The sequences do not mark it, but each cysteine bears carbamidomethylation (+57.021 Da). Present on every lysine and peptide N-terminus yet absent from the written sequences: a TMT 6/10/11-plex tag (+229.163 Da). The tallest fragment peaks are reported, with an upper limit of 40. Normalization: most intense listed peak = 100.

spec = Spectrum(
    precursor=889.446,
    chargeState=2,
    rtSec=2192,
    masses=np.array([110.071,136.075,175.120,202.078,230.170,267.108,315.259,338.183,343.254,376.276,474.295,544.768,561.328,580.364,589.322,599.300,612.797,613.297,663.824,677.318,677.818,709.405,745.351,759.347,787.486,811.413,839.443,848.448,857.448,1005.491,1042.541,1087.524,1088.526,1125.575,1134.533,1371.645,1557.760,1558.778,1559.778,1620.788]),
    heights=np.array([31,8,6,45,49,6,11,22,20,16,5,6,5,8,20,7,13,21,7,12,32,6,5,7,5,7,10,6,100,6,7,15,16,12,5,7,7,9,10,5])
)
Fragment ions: 230.17 is intact tag | 315.26 is a1 | 343.25 is b1 | 376.28 is y1 | 474.30 is b2 | 561.33 is a3 | 580.36 is y3 | 589.32 is b3 | 709.41 is y4 | 857.45 is precursor-CH4SO 2+ | 1005.49 is b7-CH4SO | 1042.54 is y7 | 1125.58 is y8-CH4SO | 1134.53 is b8-CH4SO | 1371.65 is y10-CH4SO
Interpretation: LMDM(+15.99)GFEEGFK
ID confidence: 98%
Chemical formula: C74[13C]8H126N14[15N]2O23S2; Calculated mass: 1776.8832 Da; Matched intensity: 47%; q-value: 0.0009; Source protein: SRPBCC domain-containing protein (EU348_17765, A0A411DRB8)

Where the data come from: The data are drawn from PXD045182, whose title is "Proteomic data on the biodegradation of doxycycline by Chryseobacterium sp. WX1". Organism(s): Chryseobacterium sp. P567. Experimental condition: strain: WX1; material: cells; time: 24 h; medium: doxycycline degradation medium. The proteins underwent trypsin digestion. Acquisition: HCD on Orbitrap Exploris 480.